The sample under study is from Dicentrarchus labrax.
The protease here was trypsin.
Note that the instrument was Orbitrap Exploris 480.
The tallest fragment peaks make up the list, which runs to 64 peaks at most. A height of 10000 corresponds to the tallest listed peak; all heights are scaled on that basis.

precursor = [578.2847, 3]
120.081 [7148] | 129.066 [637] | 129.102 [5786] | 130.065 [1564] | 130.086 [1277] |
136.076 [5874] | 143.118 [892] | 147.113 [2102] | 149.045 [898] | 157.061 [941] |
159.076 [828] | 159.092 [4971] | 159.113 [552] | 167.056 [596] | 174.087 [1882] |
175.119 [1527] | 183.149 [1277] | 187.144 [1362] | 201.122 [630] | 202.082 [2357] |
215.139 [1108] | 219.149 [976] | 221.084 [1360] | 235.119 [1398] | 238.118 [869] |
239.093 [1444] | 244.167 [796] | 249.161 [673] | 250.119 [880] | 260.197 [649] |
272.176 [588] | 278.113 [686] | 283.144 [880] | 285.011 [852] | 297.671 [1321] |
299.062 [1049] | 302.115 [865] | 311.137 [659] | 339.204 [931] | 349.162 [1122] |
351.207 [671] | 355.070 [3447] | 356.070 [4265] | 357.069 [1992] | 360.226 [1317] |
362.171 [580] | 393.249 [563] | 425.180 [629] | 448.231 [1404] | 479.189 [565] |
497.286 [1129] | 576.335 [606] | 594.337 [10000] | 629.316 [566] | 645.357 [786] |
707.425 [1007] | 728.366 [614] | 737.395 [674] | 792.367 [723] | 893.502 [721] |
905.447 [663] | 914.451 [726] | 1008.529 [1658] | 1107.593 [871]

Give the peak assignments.
147.113 -> y1 +K; 360.226 -> y3 +NV; 497.286 -> y4 +H; 594.337 -> y5 +P; 297.671 -> y5^2+; 707.425 -> y6 +I; 893.502 -> y7 +W; 1008.529 -> y8 +D; 1107.593 -> y9 +V; 202.082 -> b2 +NS; 479.189 -> b4 +NY; 129.102 -> y1-H2O; 130.086 -> y1-NH3; 174.087 -> a2; 235.119 -> internal PH; 250.119 -> internal NY-CO; 278.113 -> internal NY; 283.144 -> internal YF-CO; 302.115 -> internal DW; 311.137 -> internal YF; 349.162 -> internal PHN; 362.171 -> internal FVD; 425.180 -> internal NYF; 448.231 -> internal PHNV; 120.081 -> Imm-F; 136.076 -> Imm-Y; 159.092 -> Imm-W

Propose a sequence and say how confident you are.
1) NSNYFVDWIPHNVK [0.99]

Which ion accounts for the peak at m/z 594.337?
For m/z 594.337, the assignment is y5: the last 5 residues (PHNVK), charge 1+.

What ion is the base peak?
m/z 594.337 is y5: the last 5 residues (PHNVK), charge 1+.

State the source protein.
Tubulin beta chain (TUB, E6ZF69), residues 337 to 350.